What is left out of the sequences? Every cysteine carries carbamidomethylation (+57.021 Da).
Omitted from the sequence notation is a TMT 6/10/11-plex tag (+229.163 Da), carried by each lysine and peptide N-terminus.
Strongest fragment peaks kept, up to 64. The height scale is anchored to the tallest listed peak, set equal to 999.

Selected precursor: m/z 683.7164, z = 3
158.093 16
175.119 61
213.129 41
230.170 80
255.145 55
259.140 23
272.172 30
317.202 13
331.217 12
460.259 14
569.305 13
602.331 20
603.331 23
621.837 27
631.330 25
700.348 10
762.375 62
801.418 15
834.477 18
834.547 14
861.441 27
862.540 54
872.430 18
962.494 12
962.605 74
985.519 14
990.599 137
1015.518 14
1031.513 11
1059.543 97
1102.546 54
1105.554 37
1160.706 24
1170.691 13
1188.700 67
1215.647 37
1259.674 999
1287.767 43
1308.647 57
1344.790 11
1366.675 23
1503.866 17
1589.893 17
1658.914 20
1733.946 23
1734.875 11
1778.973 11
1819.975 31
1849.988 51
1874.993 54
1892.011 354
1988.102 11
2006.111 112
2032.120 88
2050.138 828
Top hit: SSTKQPTVGGTSSTPR - 0.99
Modifications: only the fixed ones; Calculated mass: 2048.1268 Da; Matched intensity: 23%; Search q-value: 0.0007; Source protein: AT-rich interactive domain-containing protein 2 (ARID2, Q68CP9); Protein positions: 1713-1728; Species: Homo sapiens; Neutral mass: 2048.127 Da
Ions assigned:
mz,ion
158.093,y(1)-NH3
175.119,y(1)
230.170,cleaved tag
255.145,y(2)-NH3
272.172,y(2)
317.202,b(1)
762.375,y(8)
834.547,a(4)
861.441,y(9)
862.540,b(4)
962.494,y(10)
962.605,a(5)
990.599,b(5)
1059.543,y(11)
1160.706,a(7)
1170.691,b(7)-H2O
1188.700,b(7)
1287.767,b(8)
1344.790,b(9)
1589.893,b(12)
1658.914,b(13)-H2O

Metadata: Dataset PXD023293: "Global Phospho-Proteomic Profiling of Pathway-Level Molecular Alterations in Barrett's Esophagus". The specimen is from Homo sapiens. Digestion protease: trypsin. The peptides were measured on Q Exactive HF-X. Where isotope peaks gave a fragment's charge, it was converted to its singly charged m/z.